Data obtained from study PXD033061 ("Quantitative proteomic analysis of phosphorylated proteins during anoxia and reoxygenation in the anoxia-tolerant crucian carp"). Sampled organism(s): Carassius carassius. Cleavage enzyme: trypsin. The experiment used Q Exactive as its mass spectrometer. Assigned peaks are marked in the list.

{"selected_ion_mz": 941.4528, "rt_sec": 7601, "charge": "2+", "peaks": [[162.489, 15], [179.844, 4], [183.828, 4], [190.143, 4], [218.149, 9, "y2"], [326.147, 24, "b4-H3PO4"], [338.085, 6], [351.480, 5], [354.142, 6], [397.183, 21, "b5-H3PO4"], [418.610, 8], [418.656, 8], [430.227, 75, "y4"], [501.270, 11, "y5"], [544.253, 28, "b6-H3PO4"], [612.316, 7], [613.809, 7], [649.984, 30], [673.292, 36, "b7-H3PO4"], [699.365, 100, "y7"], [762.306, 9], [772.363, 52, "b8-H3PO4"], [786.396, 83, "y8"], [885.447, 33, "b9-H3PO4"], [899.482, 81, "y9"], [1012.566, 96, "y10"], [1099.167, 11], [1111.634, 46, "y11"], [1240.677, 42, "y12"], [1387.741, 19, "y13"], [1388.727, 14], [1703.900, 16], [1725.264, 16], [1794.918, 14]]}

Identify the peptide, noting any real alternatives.
#1 AS(+79.97)GQAFEVILSPTAPDAK (0.99)

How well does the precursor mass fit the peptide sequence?
The computed m/z is 941.4533; the error is therefore -0.6 ppm.

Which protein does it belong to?
Stathmin (LOC113059196, A0A6P6LFD2, Carassius auratus), residues 16 to 33.

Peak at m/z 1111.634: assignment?
Ion y11 is the peak at m/z 1111.634: the last 11 residues (VILSPTAPDAK), charge 1+.